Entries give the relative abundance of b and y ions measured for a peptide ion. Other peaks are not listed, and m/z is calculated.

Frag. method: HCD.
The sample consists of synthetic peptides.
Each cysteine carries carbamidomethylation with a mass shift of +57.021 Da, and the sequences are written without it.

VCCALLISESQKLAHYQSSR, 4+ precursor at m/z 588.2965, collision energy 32
175.119/4 <y1>; 260.106/24 <b2>; 262.151/8 <y2>; 349.183/4 <y3>; 389.186/2 <y6²⁺>; 420.137/2 <b3>;
435.562/2 <y11³⁺>; 477.242/7 <y4>; 478.576/2 <y12³⁺>; 481.246/2 <y8²⁺>; 491.174/2 <b4>; 507.587/15 <y13³⁺>;
545.294/16 <y9²⁺>; 582.976/11 <y15³⁺>; 604.258/10 <b5>; 609.323/2 <y10²⁺>; 620.671/6 <y16³⁺>; 625.315/2 <b16³⁺>;
640.305/19 <y5>; 644.350/7 <y17³⁺>; 652.839/21 <y11²⁺>; 697.693/11 <y18³⁺>; 717.342/23 <b6>; 751.037/7 <y19³⁺>;
760.876/100 <y13²⁺>; 777.364/19 <y6>; 817.418/60 <y14²⁺>; 830.426/2 <b7>; 848.401/18 <y7>; 873.960/43 <y15²⁺>;
930.502/25 <y16²⁺>; 961.485/16 <y8>; 966.021/12 <y17²⁺>; 1089.580/5 <y9>

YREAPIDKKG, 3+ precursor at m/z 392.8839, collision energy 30
166.618/2 <y3²⁺>; 204.134/25 <y2>; 225.111/6 <b3²⁺>; 260.629/14 <b4²⁺>; 309.156/27 <b5²⁺>; 320.172/6 <b2>;
329.200/17 <y6²⁺>; 332.229/19 <y3>; 429.240/2 <y8²⁺>; 447.256/34 <y4>; 449.214/29 <b3>; 520.251/100 <b4>;
560.340/16 <y5>; 617.304/2 <b5>; 657.393/7 <y6>; 730.388/1 <b6>; 845.415/4 <b7>

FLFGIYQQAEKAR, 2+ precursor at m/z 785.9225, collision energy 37
175.119/15 <y1>; 246.156/7 <y2>; 261.160/45 <b2>; 374.251/18 <y3>; 408.228/3 <b3>; 465.250/10 <b4>;
497.259/9 <y8²⁺>; 503.294/8 <y4>; 574.331/22 <y5>; 578.334/1 <b5>; 582.312/7 <y10²⁺>; 655.846/9 <y11²⁺>;
702.389/35 <y6>; 712.388/2 <y12²⁺>; 830.448/42 <y7>; 993.511/100 <y8>; 1106.595/16 <y9>; 1163.617/52 <y10>;
1310.685/44 <y11>